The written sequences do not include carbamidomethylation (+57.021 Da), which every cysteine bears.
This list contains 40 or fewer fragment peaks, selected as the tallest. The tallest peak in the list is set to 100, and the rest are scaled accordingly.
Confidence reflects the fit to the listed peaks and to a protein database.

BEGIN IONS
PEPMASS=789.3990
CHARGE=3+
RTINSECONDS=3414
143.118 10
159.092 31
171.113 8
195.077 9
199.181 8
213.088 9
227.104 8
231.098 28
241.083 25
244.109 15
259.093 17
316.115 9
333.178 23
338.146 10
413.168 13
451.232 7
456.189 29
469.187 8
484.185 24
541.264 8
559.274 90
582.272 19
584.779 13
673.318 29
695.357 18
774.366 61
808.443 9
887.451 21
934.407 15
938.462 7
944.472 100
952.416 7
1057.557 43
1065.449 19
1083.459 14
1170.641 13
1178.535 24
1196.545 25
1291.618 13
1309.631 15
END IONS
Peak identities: 143.118 (int(LG-CO)) | 159.092 (immonium W) | 171.113 (int(LG)) | 227.104 (int(PE)) | 231.098 (a(2)+) | 241.083 (b(2)-H2O+) | 244.109 (int(GW)) | 259.093 (b(2)+) | 316.115 (b(3)+) | 333.178 (y(3)+) | 338.146 (int(AEH)) | 413.168 (int(PEGE)) | 451.232 (int(LAEH)) | 469.187 (int(AEHM)) | 484.185 (b(4)-H2O+) | 541.264 (y(5)-H2O+) | 559.274 (y(5)+) | 673.318 (y(6)+) | 774.366 (y(7)+) | 887.451 (y(8)+) | 934.407 (b(8)-H2O+) | 944.472 (y(9)+) | 952.416 (b(8)+) | 1057.557 (y(10)+) | 1065.449 (b(9)-H2O+) | 1083.459 (b(9)+) | 1170.641 (y(11)+) | 1178.535 (b(10)-H2O+) | 1196.545 (b(10)+) | 1291.618 (b(11)-H2O+) | 1309.631 (b(11)+)
Suggested sequence: EEGWLAEHMLILGITNPEGEK - 99%
PTMs: none
Molecular formula: C105H164N26O34S
Calculated monoisotopic mass: 2365.1624 Da
Precursor mass error: +5.4 ppm
Matched intensity: 86%
Bonds covered: 12 of 20
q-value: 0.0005
Protein's organism: Homo sapiens
Neutral mass: 2365.175 Da
Residues whose order the peaks leave open: W4-H8, P17-E18, G19-K21

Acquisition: This one is from Homo sapiens. Protease for the digest: trypsin. How were the spectra acquired? On Q Exactive, using HCD.